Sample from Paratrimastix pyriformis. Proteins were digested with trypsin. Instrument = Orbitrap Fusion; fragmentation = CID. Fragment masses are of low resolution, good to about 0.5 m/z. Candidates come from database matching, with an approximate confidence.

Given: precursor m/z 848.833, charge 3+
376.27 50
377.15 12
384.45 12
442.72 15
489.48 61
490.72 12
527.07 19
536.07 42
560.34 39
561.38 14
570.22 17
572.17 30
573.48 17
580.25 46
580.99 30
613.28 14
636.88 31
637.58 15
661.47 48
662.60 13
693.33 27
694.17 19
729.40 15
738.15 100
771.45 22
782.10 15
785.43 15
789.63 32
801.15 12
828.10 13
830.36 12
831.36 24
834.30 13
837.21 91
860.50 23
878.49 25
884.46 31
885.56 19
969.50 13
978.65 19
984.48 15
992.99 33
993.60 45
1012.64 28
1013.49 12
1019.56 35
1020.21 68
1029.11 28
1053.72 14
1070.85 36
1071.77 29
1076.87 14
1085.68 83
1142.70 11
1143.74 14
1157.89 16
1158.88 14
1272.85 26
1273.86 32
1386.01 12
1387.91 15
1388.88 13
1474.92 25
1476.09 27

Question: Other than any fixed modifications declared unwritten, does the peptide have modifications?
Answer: Yes, a TMT 6/10/11-plex tag on the N-terminus and a TMT 6/10/11-plex tag on K20.

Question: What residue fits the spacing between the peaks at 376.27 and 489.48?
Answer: The difference is 113.21, which corresponds to leucine or isoleucine (L/I), residue mass 113.08.

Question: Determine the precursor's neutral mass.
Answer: Result 2543.477 Da; calc: (m/z − 1.00728) × 3.

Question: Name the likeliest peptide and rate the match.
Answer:
* [TMT6plex]-QIAATAVQFLDSPLAQTALK[TMT6plex], 0.99

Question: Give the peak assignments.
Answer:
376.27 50 y1
377.15 12 y1 isotope
384.45 12 ?
442.72 15 ?
489.48 61 y2
490.72 12 ?
527.07 19 ?
536.07 42 y8²⁺
560.34 39 y3
561.38 14 y3 isotope
570.22 17 ?
572.17 30 ?
573.48 17 ?
580.25 46 ?
580.99 30 ?
613.28 14 b4
636.88 31 y10²⁺ or b10²⁺
637.58 15 ?
661.47 48 y4
662.60 13 y4 isotope
693.33 27 y11²⁺
694.17 19 ?
729.40 15 ?
738.15 100 b12²⁺
771.45 22 y5-H2O
782.10 15 ?
785.43 15 b6
789.63 32 y5
801.15 12 ?
828.10 13 ?
830.36 12 ?
831.36 24 y13²⁺
834.30 13 ?
837.21 91 ?
860.50 23 y6
878.49 25 b15²⁺
884.46 31 b7
885.56 19 b7 isotope
969.50 13 ?
978.65 19 ?
984.48 15 ?
992.99 33 b17²⁺
993.60 45 ?
1012.64 28 b8
1013.49 12 b8 isotope
1019.56 35 b18-H2O²⁺
1020.21 68 ?
1029.11 28 ?
1053.72 14 y8-NH3
1070.85 36 y8
1071.77 29 y8 isotope
1076.87 14 ?
1085.68 83 ?
1142.70 11 b9-NH3
1143.74 14 ?
1157.89 16 y9
1158.88 14 y9 isotope
1272.85 26 y10 or b10
1273.86 32 ?
1386.01 12 y11
1387.91 15 b11
1388.88 13 b11 isotope
1474.92 25 b12
1476.09 27 b12 isotope

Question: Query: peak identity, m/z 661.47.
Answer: It is y4 at m/z 661.47: the last 4 residues (TALK), charge 1+.

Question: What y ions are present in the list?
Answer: y1, y2, y3, y4, y5, y6, y8, y9, y11 and y13.

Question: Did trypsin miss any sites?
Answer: It has none.

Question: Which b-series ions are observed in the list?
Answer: b4, b6, b7, b8, b11, b12, b15 and b17.